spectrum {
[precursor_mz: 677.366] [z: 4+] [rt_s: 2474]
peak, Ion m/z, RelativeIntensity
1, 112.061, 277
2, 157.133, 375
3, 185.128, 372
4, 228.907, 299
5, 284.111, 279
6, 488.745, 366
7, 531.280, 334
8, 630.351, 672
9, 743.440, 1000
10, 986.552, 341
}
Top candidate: AIEEPVRQIAENAGLEGSVIVNELR
P(correct): 60%
Measured neutral mass: 2705.435 Da
What each peak is:
157.133,a2
185.128,b2
531.280,y4
630.351,y5
743.440,y6
986.552,y9

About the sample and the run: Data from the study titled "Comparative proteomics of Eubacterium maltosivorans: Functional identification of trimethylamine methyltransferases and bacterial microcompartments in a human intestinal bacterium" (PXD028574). The sample was taken from Eubacterium maltosivorans. Peptides were produced with trypsin as the protease. Measured on Orbitrap Exploris 480 (HCD).